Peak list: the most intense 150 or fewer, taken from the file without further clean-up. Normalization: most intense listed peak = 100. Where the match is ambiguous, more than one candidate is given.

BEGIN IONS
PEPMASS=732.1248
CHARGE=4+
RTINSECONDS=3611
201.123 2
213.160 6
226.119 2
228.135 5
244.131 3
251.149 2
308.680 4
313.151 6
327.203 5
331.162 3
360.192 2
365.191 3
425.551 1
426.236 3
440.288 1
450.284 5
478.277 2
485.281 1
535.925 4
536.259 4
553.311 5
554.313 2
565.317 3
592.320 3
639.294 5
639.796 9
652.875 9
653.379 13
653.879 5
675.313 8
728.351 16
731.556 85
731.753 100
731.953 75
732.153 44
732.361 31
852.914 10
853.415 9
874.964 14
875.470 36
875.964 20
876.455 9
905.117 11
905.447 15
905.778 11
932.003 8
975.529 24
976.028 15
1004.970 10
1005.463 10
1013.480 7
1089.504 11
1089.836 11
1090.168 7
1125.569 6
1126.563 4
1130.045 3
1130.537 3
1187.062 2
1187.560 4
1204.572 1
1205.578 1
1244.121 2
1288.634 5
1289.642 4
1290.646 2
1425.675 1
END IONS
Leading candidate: LVNIINHIGNSPNGGHYINDAFDFKR
Posterior probability: 90%
Other candidates: none
PTMs: none; Chemical formula: C131H197N39O38; Protein: Ubiquitin carboxyl-terminal hydrolase 26 (Usp26, Q99MX1); Taxon: Mus musculus; Observed mass: 2924.470 Da
Identified fragments: 450.28: y3, 1125.57: y9, 1288.63: y10, 1004.97: y18^2+, 1130.05: y20^2+, 1187.06: y21^2+, 905.12: y24^3+, 213.16: b2, 327.20: b3, 440.29: b4, 365.19: internal INH, 478.28: internal IINH, 905.45: y24^3+ 13C, 905.78: y24^3+ 13C2, 1005.46: y18^2+ 13C, 1187.56: y21^2+ 13C, 1289.64: y10 13C, 1290.65: y10 13C2

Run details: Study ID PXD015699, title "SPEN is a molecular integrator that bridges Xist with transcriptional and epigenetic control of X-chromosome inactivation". The sample was prepared from Mus musculus. Conditions of this sample: material: nuclear extract; extract: GFP-trap immunoprecipitate. Digestion of the proteins employed trypsin. Precursors were fragmented using HCD; instrument: Q Exactive HF-X.